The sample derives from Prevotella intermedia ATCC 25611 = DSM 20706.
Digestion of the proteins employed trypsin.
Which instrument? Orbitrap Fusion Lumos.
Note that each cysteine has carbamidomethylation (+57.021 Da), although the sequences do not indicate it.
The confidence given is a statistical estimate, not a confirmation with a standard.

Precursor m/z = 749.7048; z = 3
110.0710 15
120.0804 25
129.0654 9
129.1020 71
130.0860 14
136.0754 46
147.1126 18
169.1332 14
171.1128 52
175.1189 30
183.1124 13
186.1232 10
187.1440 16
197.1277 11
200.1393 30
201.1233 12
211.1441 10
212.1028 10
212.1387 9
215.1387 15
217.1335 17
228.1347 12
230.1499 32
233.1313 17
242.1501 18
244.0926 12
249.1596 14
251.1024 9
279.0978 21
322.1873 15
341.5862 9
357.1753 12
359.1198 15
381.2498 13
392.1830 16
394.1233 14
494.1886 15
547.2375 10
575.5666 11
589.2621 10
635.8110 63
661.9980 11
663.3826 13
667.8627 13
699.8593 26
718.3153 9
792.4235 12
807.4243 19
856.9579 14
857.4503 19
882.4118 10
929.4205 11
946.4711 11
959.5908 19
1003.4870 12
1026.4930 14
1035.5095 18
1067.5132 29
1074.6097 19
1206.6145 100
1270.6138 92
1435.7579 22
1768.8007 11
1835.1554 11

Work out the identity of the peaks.
175.1189 y1 +R
322.1873 y2 +F
663.3826 y5 +ELV
792.4235 y6 +E
1026.4930 y8 +SM(ox)
1270.6138 y10 +PF
635.8110 y10 2+
699.8593 y11 2+ +K
1003.4870 y16 2+
1067.5132 y18 2+ +GA
171.1128 b2 +IG
242.1501 b3 +A
357.1753 b4 +D
1206.6145 y10-CH4SO
667.8627 y11-CH4SO 2+
1435.7579 y12-CH4SO
1035.5095 y18-CH4SO 2+
244.0926 int GAD
359.1198 int GADD
392.1830 int DYI
394.1233 int DDY
120.0804 imm(F)
136.0754 imm(Y)

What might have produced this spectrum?
IGADDYITKPFSM(ox)EELVFR
Certainty: almost certain
Alternative assignments: n/a